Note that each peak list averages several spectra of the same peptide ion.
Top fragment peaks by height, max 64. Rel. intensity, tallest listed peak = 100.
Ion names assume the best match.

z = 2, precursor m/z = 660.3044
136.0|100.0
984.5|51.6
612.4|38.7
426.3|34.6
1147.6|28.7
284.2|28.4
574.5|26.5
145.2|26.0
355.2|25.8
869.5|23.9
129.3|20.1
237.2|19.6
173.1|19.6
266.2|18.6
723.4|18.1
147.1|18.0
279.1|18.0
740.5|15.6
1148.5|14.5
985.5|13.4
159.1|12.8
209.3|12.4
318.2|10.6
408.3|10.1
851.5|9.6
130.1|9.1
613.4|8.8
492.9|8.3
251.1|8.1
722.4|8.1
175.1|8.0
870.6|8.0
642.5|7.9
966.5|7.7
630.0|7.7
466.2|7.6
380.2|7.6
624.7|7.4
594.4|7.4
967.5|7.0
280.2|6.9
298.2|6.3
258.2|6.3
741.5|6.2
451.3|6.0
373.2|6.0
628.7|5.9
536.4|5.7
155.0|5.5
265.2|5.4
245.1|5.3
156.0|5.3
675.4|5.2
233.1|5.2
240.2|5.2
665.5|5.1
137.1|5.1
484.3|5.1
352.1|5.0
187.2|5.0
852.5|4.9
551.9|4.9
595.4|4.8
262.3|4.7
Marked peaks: immonium Y = 136.0, a2 = 145.2, y1 = 147.1, b2-H2O = 155.0, immonium W = 159.1, b2 = 173.1, y2-H2O = 266.2, y2 = 284.2, b3-H2O = 318.2, y3 = 355.2, y4-H2O = 408.3, y4 = 426.3, b4 = 451.3, y8^2 = 492.9, y9^2 = 574.5, y5-H2O = 594.4, y5 = 612.4, y5 M+1 = 613.4, y6-H2O = 722.4, y6-NH3 = 723.4, y6 = 740.5, y6 M+1 = 741.5, y7-H2O = 851.5, y7 = 869.5, y7 M+1 = 870.6, y8-H2O = 966.5, y8 = 984.5, y8 M+1 = 985.5, y9 = 1147.6, y9 M+1 = 1148.5
Possible sequences:
1. ATYDEQWAAHK (confidence 0.99)

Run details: Sample origin: Zea mays. The data were collected using HCD fragmentation. Fragment masses are of low resolution, good to about 0.5 m/z.